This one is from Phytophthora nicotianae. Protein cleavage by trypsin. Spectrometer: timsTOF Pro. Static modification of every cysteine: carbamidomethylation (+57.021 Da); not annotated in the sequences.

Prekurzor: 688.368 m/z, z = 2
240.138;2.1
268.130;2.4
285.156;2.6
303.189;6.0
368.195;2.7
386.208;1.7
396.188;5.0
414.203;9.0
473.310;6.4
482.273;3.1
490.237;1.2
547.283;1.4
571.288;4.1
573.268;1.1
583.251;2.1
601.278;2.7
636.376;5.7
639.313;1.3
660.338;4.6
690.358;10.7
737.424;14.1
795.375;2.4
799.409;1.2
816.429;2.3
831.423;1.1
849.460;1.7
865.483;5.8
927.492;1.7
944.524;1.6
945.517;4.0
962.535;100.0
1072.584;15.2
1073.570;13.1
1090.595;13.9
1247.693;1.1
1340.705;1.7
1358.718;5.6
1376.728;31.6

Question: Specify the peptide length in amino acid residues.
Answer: It contains 13 residues.

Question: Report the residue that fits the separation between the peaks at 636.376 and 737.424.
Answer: The peaks are 101.048 apart, matching threonine (T) with residue mass 101.048.

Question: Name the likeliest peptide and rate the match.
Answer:
1. EGVQPQTYGIGVK: almost certain, 99%

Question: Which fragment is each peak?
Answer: y5 = 473.310 | y6 = 636.376 | y7 = 737.424 | y8 = 865.483 | y9 = 962.535 | y10 = 1090.595 | b4 = 414.203 | b6 = 639.313 | y9-H2O = 944.524 | y9-NH3 = 945.517 | y10-H2O = 1072.584 | y10-NH3 = 1073.570 | b3-H2O = 268.130 | b4-H2O = 396.188 | a4 = 386.208 | internal GVQ = 285.156 | internal PQTYGI = 660.338